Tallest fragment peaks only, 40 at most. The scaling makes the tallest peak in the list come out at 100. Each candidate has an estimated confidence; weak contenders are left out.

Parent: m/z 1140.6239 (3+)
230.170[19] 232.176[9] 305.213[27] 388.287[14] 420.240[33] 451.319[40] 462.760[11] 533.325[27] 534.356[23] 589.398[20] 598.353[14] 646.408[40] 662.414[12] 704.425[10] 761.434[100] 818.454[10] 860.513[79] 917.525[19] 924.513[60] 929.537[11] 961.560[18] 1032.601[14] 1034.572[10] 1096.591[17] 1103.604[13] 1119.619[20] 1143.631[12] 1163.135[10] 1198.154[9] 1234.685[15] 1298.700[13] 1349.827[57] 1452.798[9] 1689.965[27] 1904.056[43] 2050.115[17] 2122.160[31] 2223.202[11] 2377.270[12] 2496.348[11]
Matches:
1. (+304.21)-DLLN(+0.98)GVK(+304.21)PQDVDFATTATPTQM(+15.99)K(+304.21), confident
Modified residues: a TMTpro tag on the N-terminus, deamidation on N4, a TMTpro tag on K7, oxidation on M22 and a TMTpro tag on K23; Calculated monoisotopic mass: 3418.8476 Da; Precursor mass error: +0.7 ppm; Residues whose order the peaks leave open: P8-D10, V11-D12, F13-A14, P19-Q21
Labelled peaks:
305.213 → intact tag
420.240 → b1+
451.319 → y1+
462.760 → y5++
533.325 → b2+
534.356 → y2-CH4SO+
589.398 → internal GVK(+304.21)
598.353 → y2+
646.408 → b3+
662.414 → y3-CH4SO+
704.425 → internal N(+0.98)GVK(+304.21)
761.434 → b4+
818.454 → b5+
860.513 → y5-CH4SO+
917.525 → b6+
924.513 → y5+
961.560 → y6-CH4SO+
1032.601 → y7-CH4SO+
1096.591 → y7+
1103.604 → b15-NH3++
1198.154 → b17++
1298.700 → y9+
1349.827 → b7+
1452.798 → y11-CH4SO+
1689.965 → b10+
1904.056 → b12+
2122.160 → b14+
2223.202 → b15+
2377.270 → b17-H2O+
2496.348 → b18+

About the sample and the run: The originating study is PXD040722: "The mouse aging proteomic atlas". The sample derives from Mus musculus. Experimental condition: strain: C57BL/6J; genotype: wild type; mixed in run: ages 6, 15, 24 and 30 months. The digesting enzyme was trypsin. MS/MS acquired on Orbitrap Fusion Lumos.